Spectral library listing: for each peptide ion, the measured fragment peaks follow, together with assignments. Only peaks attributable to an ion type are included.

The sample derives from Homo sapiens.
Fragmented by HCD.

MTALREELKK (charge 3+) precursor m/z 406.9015
129.103 (58) y1-H2O
130.087 (19) y1-NH3
145.097 (3) internal TA-CO
147.113 (31) y1
155.082 (2) internal TA-H2O
173.092 (2) internal TA
205.101 (18) a2
215.086 (3) b2-H2O
233.096 (9) b2
242.187 (4) internal LK
257.198 (3) y2-H2O
275.208 (7) y2
286.123 (2) b3-H2O
388.292 (7) y3
400.897 (2) precursor-H2O³⁺
401.230 (2) precursor-NH3³⁺
401.744 (1) y6²⁺
442.278 (2) internal TALR
449.777 (1) y7-NH3²⁺
458.286 (9) y7²⁺
484.799 (7) y8-H2O²⁺
493.804 (61) y8²⁺
517.334 (1) y4
528.279 (1) b9-NH3²⁺
535.323 (12) y9-H2O²⁺
544.328 (100) y9²⁺
646.378 (1) y5
785.453 (5) y6-NH3
898.529 (2) y7-NH3
Probability: 99%